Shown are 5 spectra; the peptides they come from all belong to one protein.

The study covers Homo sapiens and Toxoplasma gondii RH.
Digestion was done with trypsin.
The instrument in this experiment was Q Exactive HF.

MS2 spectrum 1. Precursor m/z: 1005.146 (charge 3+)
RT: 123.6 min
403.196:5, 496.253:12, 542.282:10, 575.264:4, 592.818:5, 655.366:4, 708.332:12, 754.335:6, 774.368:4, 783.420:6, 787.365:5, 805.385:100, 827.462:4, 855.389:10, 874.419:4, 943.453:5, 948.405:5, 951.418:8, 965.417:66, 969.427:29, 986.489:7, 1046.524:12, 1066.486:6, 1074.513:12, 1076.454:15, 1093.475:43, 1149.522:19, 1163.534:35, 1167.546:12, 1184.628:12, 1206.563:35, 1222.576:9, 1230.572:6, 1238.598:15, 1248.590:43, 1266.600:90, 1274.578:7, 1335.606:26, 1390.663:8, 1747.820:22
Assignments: 805.385: y7+; 1266.600: b12+; 965.417: y8+; 1248.590: b12-H2O+; 1093.475: y9+; 1206.563: y10+; 969.427: b9+; 1335.606: y11+; 1747.820: y15+; 1149.522: b11-H2O+; 1076.454: y9-NH3+; 1238.598: a12+; 1167.546: b11+; 708.332: y6+; 496.253: y4+; 542.282: int. PTTLE; 855.389: b8+; 951.418: b9-H2O+; 754.335: b7+; 1066.486: b10+; 403.196: y7++; 948.405: y8-NH3+; 787.365: y7-H2O+; 774.368: b15-H2O++; 575.264: b11-H2O++; 655.366: int. PTTLEL; 874.419: y15++
Proposed peptides:
- TSEEGIHTNPTVPTTLELQC(+57.02)PPDYSAR	0.99

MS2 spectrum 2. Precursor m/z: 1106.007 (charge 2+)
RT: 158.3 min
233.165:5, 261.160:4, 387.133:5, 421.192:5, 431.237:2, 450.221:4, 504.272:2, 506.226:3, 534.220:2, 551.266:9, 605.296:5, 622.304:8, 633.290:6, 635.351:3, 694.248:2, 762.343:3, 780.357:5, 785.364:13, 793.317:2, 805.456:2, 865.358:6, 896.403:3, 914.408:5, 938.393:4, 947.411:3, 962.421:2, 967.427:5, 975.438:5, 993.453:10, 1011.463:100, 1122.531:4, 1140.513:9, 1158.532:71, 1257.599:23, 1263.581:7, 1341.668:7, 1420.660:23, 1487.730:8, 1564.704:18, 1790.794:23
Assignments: 1011.463: y9+; 1158.532: y10+; 1257.599: y11+; 1790.794: y16+; 1420.660: y12+; 1564.704: y14+; 785.364: y7+; 993.453: y9-H2O+; 1140.513: y10-H2O+; 551.266: y5+; 622.304: y6+; 633.290: int. PEGSYV; 914.408: y8+; 233.165: a2+; 387.133: int. C(+57.02)PE; 421.192: b3+; 450.221: y4+; 261.160: b2+; 896.403: y8-H2O+; 534.220: int. PEGSY
Proposed peptides:
- FIC(+57.02)PEGSYVFPEYATSTDK	0.99

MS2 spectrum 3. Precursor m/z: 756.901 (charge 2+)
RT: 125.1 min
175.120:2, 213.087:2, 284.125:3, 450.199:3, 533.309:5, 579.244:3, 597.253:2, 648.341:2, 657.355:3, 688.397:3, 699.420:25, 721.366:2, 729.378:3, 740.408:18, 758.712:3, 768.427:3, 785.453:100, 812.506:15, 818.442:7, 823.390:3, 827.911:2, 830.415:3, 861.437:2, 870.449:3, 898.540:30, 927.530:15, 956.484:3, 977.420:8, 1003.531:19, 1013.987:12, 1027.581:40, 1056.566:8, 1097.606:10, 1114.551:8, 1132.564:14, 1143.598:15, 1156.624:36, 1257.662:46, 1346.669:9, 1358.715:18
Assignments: 785.453: y7+; 1257.662: y11+; 1027.581: y9+; 1156.624: y10+; 898.540: y8+; 1358.715: y12+; 688.397: y6+; 768.427: y7-NH3+; 175.120: y1+; 597.253: b6-H2O+
Proposed peptides:
- GPTTEEIPSALLER	0.99

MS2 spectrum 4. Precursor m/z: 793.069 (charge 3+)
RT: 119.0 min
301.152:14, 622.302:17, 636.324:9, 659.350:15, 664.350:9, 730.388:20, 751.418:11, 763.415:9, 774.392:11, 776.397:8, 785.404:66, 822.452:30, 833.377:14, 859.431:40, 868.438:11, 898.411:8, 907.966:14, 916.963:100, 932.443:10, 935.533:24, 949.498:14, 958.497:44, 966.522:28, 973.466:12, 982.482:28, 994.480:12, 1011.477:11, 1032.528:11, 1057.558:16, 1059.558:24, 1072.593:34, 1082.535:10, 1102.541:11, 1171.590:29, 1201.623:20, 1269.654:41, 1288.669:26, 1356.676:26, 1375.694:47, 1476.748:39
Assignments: 916.963: y17++; 1375.694: y12+; 859.431: y16-H2O++; 1476.748: y13+; 1072.593: y9+; 822.452: y7+; 982.482: y18++; 1288.669: y11+; 935.533: y8+; 301.152: b3+; 907.966: y17-H2O++; 774.392: y14++; 751.418: y6+; 868.438: y16++; 636.324: y11-NH3++
Proposed peptides:
- NSVIMPSTATSSEHLAQVYSVR	0.99
Probable second peptide in the scan: LLSPDVVEAGVEQAR/2 at m/z 791.93, with 659.350: y6+; 730.388: y7+; 958.497: y9+; 1269.654: y12+; 1356.676: y13+

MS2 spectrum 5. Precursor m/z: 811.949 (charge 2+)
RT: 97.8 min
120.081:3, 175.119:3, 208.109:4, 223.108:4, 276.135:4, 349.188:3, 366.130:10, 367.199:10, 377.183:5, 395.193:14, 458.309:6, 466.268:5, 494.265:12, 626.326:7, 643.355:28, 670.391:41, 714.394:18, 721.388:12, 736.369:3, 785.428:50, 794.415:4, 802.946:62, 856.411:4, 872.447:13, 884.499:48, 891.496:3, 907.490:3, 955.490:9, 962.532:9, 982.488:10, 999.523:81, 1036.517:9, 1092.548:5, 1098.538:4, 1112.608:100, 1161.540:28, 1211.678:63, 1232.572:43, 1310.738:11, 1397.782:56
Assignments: 1112.608: y11+; 999.523: y10+; 1211.678: y12+; 802.946: precursor-H2O++; 1397.782: y14+; 785.428: y8+; 884.499: y9+; 643.355: y6+; 714.394: y7+; 395.193: b4-NH3+; 494.265: b5-NH3+; 721.388: b7-H2O+; 1310.738: y13+; 982.488: y10-NH3+; 962.532: b10-H2O+; 626.326: y6-NH3+; 208.109: b2-H2O+; 891.496: b9-H2O+; 175.119: y1+
Proposed peptides:
- QPSVVLDVAAPGQSVR	0.99

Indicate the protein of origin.
SAG-related sequence SRS44 (BN1205_081610, B9QEX1, Toxoplasma gondii).